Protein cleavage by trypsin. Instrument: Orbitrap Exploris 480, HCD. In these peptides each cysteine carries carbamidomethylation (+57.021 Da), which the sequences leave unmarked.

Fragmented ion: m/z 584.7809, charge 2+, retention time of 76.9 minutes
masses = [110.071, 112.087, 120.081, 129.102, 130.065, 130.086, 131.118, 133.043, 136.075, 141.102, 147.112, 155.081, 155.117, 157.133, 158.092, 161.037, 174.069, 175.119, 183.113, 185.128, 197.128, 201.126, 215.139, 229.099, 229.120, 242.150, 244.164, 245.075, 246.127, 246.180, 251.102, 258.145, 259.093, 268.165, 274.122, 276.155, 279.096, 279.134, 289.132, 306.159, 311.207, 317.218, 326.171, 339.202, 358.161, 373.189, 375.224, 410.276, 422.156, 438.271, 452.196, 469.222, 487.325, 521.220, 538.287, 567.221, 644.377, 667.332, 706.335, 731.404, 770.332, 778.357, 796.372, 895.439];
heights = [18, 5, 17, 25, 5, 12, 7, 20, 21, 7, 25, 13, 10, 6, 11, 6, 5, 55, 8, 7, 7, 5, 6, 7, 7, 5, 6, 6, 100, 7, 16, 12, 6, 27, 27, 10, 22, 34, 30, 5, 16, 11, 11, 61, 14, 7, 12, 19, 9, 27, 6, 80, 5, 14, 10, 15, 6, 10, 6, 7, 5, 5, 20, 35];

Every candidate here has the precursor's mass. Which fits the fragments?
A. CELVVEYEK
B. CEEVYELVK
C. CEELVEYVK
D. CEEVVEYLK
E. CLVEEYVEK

Option: E; peptide: CLVEEYVEK. Tally of matched b and y ions: 3 for A, 2 for B, 3 for C, 1 for D and 9 for E.

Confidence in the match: confident
Fragment ions: y1-H2O+ at 129.102, y1-NH3+ at 130.086, a1+ at 133.043, immonium Y at 136.075, y1+ at 147.112, a2+ at 246.127, y2-H2O+ at 258.145, b2+ at 274.122, y2+ at 276.155, internal VEE at 358.161, b3+ at 373.189, y3+ at 375.224, internal EEY at 422.156, internal VEEY at 521.220, y4+ at 538.287, y5+ at 667.332, y6-H2O+ at 778.357, y6+ at 796.372, y7+ at 895.439